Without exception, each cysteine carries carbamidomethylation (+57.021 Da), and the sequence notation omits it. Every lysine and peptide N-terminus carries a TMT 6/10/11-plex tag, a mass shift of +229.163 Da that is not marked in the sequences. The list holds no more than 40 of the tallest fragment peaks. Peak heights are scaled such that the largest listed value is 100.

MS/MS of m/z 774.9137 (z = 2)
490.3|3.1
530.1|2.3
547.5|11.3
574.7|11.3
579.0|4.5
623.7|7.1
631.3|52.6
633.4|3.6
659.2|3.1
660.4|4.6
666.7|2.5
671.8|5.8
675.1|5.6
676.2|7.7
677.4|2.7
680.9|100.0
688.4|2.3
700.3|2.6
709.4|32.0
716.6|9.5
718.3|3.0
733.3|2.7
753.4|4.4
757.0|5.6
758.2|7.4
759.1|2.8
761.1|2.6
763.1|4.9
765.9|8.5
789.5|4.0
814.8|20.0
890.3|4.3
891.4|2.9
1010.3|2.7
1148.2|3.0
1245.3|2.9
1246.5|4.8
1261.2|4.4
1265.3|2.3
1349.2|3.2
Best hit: SETITEEELVGL (high, 90%)
Chemical formula: C64[13C]4H114N13[15N]O26
Calculated mass: 1547.8133 Da
Precursor mass error: -0.3 ppm
Share of listed intensity explained: 11%
Backbone bonds with an ion: 4 of 11
Cleavage: one end was not made by the enzyme
Peak assignments: 530.1: y5, 547.5: b3, 659.2: y6, 660.4: b4, 733.3: a5, 765.9: p-18(2+), 890.3: b6, 891.4: b6 iso1

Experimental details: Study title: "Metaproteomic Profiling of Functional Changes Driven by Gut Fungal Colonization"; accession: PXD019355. In terms of species, the sample is from Mus musculus. Sample conditions: material: jejunal tissue. Digestion protease: trypsin. Which instrument and fragmentation? Orbitrap Fusion Lumos and CID. Fragment tolerance: 0.5 m/z.